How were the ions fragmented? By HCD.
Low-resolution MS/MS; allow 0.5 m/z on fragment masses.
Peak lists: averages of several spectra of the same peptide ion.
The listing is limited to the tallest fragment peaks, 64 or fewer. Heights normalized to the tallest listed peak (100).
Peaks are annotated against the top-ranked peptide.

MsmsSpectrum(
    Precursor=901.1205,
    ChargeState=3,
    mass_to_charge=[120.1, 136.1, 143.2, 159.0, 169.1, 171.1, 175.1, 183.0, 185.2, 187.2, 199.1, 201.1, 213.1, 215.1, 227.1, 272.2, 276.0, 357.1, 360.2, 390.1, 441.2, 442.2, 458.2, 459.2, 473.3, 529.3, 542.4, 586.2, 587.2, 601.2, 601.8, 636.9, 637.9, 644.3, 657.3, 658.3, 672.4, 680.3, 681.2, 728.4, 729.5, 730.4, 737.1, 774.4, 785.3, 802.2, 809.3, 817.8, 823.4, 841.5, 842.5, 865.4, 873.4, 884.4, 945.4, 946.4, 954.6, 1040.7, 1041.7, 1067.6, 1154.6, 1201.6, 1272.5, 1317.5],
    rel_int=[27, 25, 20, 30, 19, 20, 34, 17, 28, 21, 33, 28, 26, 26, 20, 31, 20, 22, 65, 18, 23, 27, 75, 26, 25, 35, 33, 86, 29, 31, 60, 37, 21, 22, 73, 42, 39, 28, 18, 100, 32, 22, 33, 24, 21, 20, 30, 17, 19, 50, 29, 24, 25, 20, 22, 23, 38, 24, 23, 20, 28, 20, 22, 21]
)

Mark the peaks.
- y1 +R, 175.1
- y5, 529.3
- y6 +G, 586.2
- y7 +A, 657.3
- y8 +A, 728.4
- y9 +L, 841.5
- y10 +L, 954.6
- y11 +L, 1067.6
- y12 +S, 1154.6
- b3 +C[Carbamidomethyl]PV, 357.1
- b6 +TTL, 672.4
- b8 +C[Carbamidomethyl]I, 945.4
- b8++, 473.3
- b11 +GQA, 1201.6
- b12 +A, 1272.5
- b12++, 636.9
- b13++ +S, 680.3
- b15++ +MG, 774.4
- b16++ +S, 817.8
- y4-NH3, 441.2
- y9-H2O, 823.4
- b14-H2O++, 737.1
- b17-H2O++, 865.4
- a6, 644.3
- y4 or b4, 458.2
- y6 isotope, 587.2
- y8 isotope, 729.5
- y9 isotope, 842.5

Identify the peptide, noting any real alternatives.
  C[Carbamidomethyl]PVTTLC[Carbamidomethyl]IGQAASMGSLLLAAGAPGER | 99%